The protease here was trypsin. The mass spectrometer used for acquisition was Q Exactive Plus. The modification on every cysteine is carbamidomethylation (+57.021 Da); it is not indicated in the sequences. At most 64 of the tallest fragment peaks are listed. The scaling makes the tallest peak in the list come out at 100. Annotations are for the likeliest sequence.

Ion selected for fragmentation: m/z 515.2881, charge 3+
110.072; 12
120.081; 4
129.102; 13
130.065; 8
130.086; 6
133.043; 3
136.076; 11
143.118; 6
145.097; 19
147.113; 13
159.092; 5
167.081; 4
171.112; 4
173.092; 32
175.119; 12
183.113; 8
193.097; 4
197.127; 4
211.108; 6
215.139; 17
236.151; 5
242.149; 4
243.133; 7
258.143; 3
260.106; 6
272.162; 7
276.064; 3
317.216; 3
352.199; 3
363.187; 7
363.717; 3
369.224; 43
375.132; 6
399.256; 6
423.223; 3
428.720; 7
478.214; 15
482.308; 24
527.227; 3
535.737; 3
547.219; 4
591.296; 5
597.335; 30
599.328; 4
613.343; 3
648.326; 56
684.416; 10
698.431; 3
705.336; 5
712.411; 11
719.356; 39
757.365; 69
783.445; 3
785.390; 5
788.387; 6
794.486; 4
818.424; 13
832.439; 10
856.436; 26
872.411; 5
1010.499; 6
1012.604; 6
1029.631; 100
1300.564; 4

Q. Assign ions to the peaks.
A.
147.113	y1
363.187	y3
478.214	y4
591.296	y5
719.356	y7
832.439	y8
613.343	b5
712.411	b6
129.102	y1-H2O
130.086	y1-NH3
258.143	y2-H2O
173.092	y3-H2O++
684.416	a6
242.149	int. LAG
110.072	immonium H
136.076	immonium Y

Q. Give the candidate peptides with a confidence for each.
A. IKHYAVLAGIDSEK (very high)

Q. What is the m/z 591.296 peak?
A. m/z 591.296 represents y5, namely the last 5 residues (IDSEK), charge 1+.

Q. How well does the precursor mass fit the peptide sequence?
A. The deviation from the calculated m/z of 515.2875 is +1.2 ppm.